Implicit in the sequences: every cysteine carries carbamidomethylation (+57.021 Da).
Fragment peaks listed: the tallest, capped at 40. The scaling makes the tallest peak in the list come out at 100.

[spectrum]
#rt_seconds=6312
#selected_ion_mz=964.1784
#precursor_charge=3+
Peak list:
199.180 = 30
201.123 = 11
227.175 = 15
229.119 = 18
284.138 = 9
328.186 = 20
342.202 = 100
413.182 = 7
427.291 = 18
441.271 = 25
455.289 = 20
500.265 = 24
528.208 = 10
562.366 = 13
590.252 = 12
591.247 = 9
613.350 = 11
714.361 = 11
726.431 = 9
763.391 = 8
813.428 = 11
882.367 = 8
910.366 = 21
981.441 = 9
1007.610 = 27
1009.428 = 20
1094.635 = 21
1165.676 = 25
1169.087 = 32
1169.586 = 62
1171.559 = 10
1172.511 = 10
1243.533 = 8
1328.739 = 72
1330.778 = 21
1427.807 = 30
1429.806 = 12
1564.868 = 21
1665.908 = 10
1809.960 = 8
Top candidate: IIDLVPWEDGSTHVYASPAILLPMPR
Conf.: 99%
Modifications: none
Elemental formula: C134H208N32O37S
Error: +1.2 ppm
Intensity explained: 78%
Bonds covered: 15 of 25
Species: Ovis aries
Observed mass: 2889.513 Da
Residues the ladder does not order: P6-D9, G10-S11, P18-I20, P23-R26
Fragment annotation:
* 342.202 = b3
* 1328.739 = y12
* 1169.586 = y21 2+ isotope
* 1169.087 = y21 2+
* 199.180 = a2
* 1427.807 = y13
* 1007.610 = y9
* 441.271 = internal IDLV
* 1165.676 = y11
* 500.265 = y4
* 1564.868 = y14
* 1094.635 = y10
* 328.186 = internal DLV
* 455.289 = b4
* 427.291 = a4
* 229.119 = internal ID
* 227.175 = b2
* 201.123 = internal ID-CO
* 613.350 = y5
* 1665.908 = y15
* 528.208 = internal PWED
* 284.138 = internal PW
* 726.431 = y6
* 1809.960 = y17
* 413.182 = internal PWE

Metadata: Source species: Ovis aries. Experimental condition: strain: hair sheep. Protein cleavage by trypsin. The measurements were made on Q Exactive Plus.